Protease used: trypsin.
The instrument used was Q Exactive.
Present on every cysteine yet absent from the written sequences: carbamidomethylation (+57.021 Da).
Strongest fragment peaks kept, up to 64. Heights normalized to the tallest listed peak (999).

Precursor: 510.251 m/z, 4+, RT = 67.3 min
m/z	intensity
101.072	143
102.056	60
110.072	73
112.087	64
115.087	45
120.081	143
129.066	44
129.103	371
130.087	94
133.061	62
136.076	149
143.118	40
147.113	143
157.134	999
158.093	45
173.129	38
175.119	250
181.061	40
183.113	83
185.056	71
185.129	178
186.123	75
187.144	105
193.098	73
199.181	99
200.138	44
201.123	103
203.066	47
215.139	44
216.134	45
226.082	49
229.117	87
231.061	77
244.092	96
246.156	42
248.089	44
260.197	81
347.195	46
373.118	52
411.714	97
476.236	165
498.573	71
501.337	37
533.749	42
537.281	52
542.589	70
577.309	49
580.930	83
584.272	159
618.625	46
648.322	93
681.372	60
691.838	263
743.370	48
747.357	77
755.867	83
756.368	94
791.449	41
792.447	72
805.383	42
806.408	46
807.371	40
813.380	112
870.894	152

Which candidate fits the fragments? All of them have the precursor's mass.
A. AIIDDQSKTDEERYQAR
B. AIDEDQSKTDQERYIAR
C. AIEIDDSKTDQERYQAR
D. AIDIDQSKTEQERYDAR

Answer: A
b and y ions that find a matching peak: 17 for A, 4 for B, 7 for C and 12 for D.

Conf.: almost certain, 99%
Marked peaks:
* 175.119 = y(1)
* 246.156 = y(2)
* 537.281 = y(4)
* 347.195 = y(5)^2
* 411.714 = y(6)^2
* 476.236 = y(7)^2
* 533.749 = y(8)^2
* 584.272 = y(9)^2
* 648.322 = y(10)^2
* 691.838 = y(11)^2
* 755.867 = y(12)^2
* 813.380 = y(13)^2
* 542.589 = y(13)^3
* 870.894 = y(14)^2
* 580.930 = y(14)^3
* 618.625 = y(15)^3
* 185.129 = b(2)
* 158.093 = y(1)-NH3
* 747.357 = y(12)-NH3^2
* 157.134 = a(2)
* 201.123 = ID-CO internal
* 203.066 = DD-CO internal
* 216.134 = SK internal
* 229.117 = ID internal
* 231.061 = DD internal
* 244.092 = DQ internal
* 101.072 = immonium Q
* 102.056 = immonium E
* 112.087 = immonium R-NH3
* 136.076 = immonium Y
* 756.368 = y(12)^2 isotope